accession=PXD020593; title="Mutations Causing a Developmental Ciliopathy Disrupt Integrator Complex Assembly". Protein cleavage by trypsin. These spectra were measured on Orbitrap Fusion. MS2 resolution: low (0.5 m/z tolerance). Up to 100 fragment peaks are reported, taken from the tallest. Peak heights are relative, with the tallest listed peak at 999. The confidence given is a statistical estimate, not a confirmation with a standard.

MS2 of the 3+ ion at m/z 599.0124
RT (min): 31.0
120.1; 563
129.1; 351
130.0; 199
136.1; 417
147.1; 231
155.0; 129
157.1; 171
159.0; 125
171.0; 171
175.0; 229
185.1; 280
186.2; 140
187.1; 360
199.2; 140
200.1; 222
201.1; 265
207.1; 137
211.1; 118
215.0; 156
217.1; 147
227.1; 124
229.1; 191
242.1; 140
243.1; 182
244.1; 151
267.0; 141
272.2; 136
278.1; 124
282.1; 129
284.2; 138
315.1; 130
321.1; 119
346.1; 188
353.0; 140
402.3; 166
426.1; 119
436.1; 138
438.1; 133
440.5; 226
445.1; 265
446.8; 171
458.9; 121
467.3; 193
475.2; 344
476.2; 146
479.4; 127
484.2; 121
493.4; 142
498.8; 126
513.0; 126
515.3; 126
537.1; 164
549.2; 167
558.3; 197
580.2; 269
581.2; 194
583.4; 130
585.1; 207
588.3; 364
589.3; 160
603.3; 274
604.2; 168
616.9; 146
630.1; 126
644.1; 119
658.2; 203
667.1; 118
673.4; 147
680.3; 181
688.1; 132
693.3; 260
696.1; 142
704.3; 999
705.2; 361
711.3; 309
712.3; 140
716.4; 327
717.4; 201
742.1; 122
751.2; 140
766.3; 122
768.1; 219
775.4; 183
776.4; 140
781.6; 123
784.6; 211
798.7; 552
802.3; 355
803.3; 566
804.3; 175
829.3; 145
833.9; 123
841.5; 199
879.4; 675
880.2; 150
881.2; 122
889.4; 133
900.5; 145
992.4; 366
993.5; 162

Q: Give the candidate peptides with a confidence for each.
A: LSEHLLGELVTTELLK, confident, 99%

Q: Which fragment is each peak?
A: 147.1 [y1], 187.1 [y3 2+], 603.3 [y5], 704.3 [y6], 803.3 [y7], 458.9 [y8 2+], 841.5 [y15 2+], 201.1 [b2], 580.2 [b5], 693.3 [b6], 879.4 [b8], 992.4 [b9], 129.1 [y1-H2O], 242.1 [y2-H2O], 243.1 [y2-NH3], 484.2 [y4-H2O], 705.2 [y6 isotope], 804.3 [y7 isotope], 880.2 [b8 isotope], 993.5 [b9 isotope]

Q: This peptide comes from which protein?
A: LD32860p (CC8, Q7K3E9, Drosophila melanogaster), residues 470 to 485.

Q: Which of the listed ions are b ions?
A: b2, b5, b6, b8 and b9.

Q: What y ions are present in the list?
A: y1, y3, y5, y6, y7, y8 and y15.

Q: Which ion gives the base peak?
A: That's y6 at m/z 704.3, in other words the last 6 residues (TTELLK), charge 1+.